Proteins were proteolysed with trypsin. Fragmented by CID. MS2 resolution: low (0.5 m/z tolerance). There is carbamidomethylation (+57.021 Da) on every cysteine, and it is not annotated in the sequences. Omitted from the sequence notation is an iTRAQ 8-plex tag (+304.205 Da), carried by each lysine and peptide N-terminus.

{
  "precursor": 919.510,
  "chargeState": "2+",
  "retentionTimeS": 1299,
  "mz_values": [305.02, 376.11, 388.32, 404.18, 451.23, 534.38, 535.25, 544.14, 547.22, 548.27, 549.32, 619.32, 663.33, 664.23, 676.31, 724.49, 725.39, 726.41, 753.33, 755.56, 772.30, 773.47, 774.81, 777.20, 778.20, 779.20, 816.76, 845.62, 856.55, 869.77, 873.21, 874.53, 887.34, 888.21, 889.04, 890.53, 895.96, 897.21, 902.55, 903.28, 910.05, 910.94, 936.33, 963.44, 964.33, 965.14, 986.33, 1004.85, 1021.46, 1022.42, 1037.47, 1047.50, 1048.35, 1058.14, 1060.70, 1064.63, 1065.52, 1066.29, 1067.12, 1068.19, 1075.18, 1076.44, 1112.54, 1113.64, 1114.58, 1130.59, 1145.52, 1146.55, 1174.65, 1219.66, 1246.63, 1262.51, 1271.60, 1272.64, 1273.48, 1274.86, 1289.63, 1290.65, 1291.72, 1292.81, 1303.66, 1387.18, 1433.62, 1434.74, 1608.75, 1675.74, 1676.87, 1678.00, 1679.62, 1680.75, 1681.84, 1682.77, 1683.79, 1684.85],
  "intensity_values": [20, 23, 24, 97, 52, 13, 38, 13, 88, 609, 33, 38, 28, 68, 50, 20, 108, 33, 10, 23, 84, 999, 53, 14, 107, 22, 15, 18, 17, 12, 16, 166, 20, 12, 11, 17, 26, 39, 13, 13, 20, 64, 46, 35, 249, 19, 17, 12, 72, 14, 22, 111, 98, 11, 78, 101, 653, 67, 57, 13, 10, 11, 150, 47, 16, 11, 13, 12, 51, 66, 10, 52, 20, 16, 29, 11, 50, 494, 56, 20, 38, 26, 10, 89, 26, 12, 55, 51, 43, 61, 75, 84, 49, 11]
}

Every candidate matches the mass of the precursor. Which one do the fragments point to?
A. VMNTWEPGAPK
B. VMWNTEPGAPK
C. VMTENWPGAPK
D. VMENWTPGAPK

Answer: D
The number of matched b and y ions is 14 for A, 14 for B, 12 for C and 18 for D.

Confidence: confident, 99%
Explained peaks:
y5	773.47
b6	1065.52
y2	548.27
b9	1290.65
b5	964.33
y6	874.53
b6-H2O	1047.50
b4	778.20
b1	404.18
y10	1434.74
y7	1060.70
b3	664.23
b8	1219.66
b9 13C	1291.72
y1	451.23
y8	1174.65
y4	676.31
b2	535.25
y3	619.32
y9	1303.66
y2 13C	549.32
b9-NH3	1273.48
b4 13C	779.20
a6	1037.47
b5 13C	965.14